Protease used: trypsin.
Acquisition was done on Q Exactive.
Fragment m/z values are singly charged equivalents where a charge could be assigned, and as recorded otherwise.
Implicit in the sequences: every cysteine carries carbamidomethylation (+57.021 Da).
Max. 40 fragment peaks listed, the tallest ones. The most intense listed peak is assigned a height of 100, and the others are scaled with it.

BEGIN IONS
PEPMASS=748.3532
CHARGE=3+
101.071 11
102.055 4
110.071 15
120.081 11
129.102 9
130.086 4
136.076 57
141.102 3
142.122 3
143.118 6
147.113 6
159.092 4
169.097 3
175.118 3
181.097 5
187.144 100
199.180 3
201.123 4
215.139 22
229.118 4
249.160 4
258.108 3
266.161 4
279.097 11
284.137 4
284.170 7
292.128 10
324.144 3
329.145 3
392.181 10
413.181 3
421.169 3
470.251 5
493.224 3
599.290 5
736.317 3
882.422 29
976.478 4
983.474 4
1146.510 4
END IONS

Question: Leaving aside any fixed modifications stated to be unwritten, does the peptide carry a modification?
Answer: No, there is none to report.

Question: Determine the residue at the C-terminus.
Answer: That is lysine (K).

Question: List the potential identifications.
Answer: TLYDLYQEAYTPWEWHK, 99%

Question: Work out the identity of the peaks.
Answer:
147.113,y1
284.170,y2
470.251,y3
599.290,y4
882.422,y6
983.474,y7
215.139,b2
493.224,b4
129.102,y1-H2O
130.086,y1-NH3
266.161,y2-H2O
187.144,a2
201.123,int DL-CO
229.118,int DL
258.108,int QE
279.097,int YD
284.137,int PW
292.128,int YQ
324.144,int WH
329.145,int QEA
392.181,int LYD
413.181,int PWE
421.169,int YQE
736.317,int PWEWH
101.071,immonium Q
102.055,immonium E
110.071,immonium H
136.076,immonium Y
159.092,immonium W

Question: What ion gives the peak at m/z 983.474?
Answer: m/z 983.474: y7, the last 7 residues (TPWEWHK), charge 1+.